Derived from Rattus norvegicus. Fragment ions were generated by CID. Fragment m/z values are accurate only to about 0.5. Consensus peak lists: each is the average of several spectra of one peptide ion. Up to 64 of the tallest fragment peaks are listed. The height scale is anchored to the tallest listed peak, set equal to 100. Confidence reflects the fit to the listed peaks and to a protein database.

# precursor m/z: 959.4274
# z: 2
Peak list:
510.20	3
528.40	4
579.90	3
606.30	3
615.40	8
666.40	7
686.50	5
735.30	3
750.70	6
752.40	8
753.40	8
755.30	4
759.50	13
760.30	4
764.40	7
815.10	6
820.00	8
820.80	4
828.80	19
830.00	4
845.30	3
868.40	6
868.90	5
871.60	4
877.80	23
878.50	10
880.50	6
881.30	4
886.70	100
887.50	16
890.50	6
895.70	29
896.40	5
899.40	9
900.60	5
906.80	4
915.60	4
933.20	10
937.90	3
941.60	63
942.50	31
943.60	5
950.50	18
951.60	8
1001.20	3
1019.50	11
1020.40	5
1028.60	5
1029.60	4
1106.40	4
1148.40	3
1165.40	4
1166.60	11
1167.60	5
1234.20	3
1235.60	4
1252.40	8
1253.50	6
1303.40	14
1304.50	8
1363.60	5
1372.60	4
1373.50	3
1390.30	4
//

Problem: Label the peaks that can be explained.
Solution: 528.40 is y4; 615.40 is y5 +S; 752.40 is y6 +H; 899.40 is y7 +F; 1028.60 is y8 +E; 1252.40 is y10 +SH; 759.50 is y12^2+ +HQ; 880.50 is y14^2+ +LE; 666.40 is b6; 753.40 is b7 +S; 890.50 is b8 +H; 1019.50 is b9 +E; 1166.60 is b10 +F; 886.70 is b15^2+; 1235.60 is y10-NH3; 1363.60 is y11-NH3; 1372.60 is b12-H2O; 950.50 is parent-H2O^2+; 900.60 is y7 13C; 1020.40 is b9 13C; 1029.60 is y8 13C; 1167.60 is b10 13C; 1253.50 is y10 13C; 1373.50 is b12-H2O 13C

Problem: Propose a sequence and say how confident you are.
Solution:
1) ASLEHQSHEFHSHEDK (confidence 0.99)

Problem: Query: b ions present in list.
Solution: b6, b7, b8, b9, b10 and b15.

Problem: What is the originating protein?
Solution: Osteopontin (Spp1, P08721), residues 272 to 287.

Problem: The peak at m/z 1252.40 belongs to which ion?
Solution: The peak at m/z 1252.40 is assigned to y10, which represents the last 10 residues (SHEFHSHEDK), charge 1+.